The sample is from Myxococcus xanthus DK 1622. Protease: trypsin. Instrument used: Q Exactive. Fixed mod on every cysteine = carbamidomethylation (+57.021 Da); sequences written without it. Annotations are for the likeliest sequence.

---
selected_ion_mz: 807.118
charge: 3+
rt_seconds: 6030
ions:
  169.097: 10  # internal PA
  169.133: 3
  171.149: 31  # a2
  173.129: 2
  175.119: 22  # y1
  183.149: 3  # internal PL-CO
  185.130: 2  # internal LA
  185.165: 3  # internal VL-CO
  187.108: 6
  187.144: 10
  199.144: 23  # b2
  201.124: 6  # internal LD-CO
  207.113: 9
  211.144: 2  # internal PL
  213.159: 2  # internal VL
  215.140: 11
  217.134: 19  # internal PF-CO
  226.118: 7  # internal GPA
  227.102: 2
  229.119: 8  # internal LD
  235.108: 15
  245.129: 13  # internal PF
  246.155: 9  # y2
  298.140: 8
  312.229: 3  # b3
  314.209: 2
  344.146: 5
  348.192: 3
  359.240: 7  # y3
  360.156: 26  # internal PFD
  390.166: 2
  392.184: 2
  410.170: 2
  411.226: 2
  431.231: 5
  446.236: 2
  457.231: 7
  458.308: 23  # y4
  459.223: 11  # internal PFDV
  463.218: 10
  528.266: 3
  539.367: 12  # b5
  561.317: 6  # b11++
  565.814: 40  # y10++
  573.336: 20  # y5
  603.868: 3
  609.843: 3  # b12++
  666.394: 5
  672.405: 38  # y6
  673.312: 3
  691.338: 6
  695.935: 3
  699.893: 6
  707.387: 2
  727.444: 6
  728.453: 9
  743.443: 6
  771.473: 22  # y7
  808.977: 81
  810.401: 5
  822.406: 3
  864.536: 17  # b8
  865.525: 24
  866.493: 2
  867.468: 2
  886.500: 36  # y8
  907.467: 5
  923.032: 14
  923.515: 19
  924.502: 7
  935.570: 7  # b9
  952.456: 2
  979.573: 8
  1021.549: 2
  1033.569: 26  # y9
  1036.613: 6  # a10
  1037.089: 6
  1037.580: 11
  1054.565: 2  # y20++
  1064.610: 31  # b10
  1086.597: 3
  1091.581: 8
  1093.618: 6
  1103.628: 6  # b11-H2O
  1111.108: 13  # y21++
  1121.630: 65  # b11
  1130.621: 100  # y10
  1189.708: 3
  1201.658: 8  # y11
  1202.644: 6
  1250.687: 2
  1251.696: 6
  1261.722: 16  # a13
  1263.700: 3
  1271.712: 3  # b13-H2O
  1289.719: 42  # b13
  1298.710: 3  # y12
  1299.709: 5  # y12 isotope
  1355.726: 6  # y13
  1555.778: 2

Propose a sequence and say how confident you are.
VVLARPLDAEGPAPFDVVDVLAR
Confidence: very high

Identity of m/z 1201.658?
The m/z 1201.658 peak is y11, meaning the last 11 residues (APFDVVDVLAR), charge 1+.

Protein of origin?
isochorismate synthase (MXAN_3527, Q1D6K2), residues 197 to 219.